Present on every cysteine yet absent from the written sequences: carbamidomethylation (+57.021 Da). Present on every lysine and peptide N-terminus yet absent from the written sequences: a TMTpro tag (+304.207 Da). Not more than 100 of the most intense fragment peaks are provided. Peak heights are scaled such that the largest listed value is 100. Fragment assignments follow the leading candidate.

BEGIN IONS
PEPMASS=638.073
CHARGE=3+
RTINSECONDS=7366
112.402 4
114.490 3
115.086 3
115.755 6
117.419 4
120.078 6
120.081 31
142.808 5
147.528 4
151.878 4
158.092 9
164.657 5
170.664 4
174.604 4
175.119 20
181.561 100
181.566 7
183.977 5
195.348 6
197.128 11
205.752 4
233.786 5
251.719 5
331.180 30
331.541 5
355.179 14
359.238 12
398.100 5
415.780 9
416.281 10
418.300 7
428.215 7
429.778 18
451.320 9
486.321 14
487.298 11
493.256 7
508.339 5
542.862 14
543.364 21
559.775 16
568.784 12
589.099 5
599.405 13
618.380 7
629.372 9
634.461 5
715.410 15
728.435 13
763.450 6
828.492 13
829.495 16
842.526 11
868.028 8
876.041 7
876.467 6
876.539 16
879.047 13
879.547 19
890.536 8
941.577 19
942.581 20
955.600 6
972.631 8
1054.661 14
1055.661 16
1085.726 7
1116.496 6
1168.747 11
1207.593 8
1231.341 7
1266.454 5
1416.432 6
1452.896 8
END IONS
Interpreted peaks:
| m/z | ion |
|---|---|
| 175.119 | y1 |
| 359.238 | y3 |
| 487.298 | y4 |
| 715.410 | y6 |
| 828.492 | y7 |
| 941.577 | y8 |
| 1054.661 | y9 |
| 429.778 | b5++ |
| 486.321 | b6++ |
| 542.862 | b7++ |
| 599.405 | b8++ |
| 158.092 | y1-NH3 |
| 629.372 | b3-NH3 |
| 728.435 | b4-NH3 |
| 428.215 | VEQA internal |
| 942.581 | y8 13C |
| 1055.661 | y9 13C |
Match: RGQVLILLVEQALR
Estimated confidence: very high
Lower-ranked matches: none
Mods: only the fixed ones; Calculated mass: 1911.1954 Da; Matched intensity: 29%; Backbone bonds with an ion: 7 of 13; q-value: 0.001; Protein: NBAS subunit of NRZ tethering complex (NBAS, A2RRP1); Location: 1280-1293; Measured neutral mass: 1911.197 Da; Order not fixed by the main ion series: R1-L5, V9-E10, A12-L13

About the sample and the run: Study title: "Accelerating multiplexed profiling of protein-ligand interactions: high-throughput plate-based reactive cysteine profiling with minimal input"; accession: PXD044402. Species sampled: Homo sapiens. HEK293T lysate (10–20 µg) treated with compounds (50 µM, 1 h), DBIA probe labelling, SP3 one-pot digestion (Lys-C/trypsin), TMT 18-plex labelling, streptavidin enrichment of probe-labelled cysteine peptides, fractionation, Orbitrap Eclipse LC-MS/MS. The sample: strain: HEK293T; material: cell lysate; extract: DBIA-labelled cysteine peptides, streptavidin enrichment. Enzyme: trypsin. Tandem mass spectra were obtained on Orbitrap Eclipse by means of HCD fragmentation.